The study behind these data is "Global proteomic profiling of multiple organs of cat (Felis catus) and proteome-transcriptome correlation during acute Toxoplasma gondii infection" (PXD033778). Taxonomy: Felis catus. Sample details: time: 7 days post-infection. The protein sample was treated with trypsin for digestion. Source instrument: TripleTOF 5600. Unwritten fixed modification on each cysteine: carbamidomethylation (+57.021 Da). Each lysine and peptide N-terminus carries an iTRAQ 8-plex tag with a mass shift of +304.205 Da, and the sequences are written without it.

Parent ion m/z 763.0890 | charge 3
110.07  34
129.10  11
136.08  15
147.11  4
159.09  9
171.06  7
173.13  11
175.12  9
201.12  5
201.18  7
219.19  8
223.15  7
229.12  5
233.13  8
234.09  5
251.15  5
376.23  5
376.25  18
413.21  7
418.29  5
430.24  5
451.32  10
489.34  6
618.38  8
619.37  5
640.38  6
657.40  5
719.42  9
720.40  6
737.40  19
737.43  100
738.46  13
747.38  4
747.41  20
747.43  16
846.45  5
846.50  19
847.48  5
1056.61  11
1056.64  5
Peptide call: ALEEVPIHIEDPPLPSAR [high, 99%]
Mods: only the fixed ones
Formula: C96[13C]7H167N26[15N]O31
Theoretical neutral mass: 2286.2527 Da
Precursor error: -3.3 ppm
Share of listed intensity explained: 57%
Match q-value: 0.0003
From protein: Capping protein regulator and myosin 1 linker 1 (CARMIL1, A0ABI7YL61)
Taxon: Felis catus
Observed mass: 2286.245 Da
Residues whose order the peaks leave open: P6-I7, H8-D11, P13-L14, P15-A17
Interpreted peaks: y1 (175.12), y4 (430.24), y6 (640.38), y7 (737.43), b1 (376.25), b2 (489.34), b3 (618.38), b4 (747.43), b5 (846.50), b7 (1056.61), y4-NH3 (413.21), y7-H2O (719.42), y7-NH3 (720.40), int IH-CO (223.15), int IH (251.15), immonium H (110.07)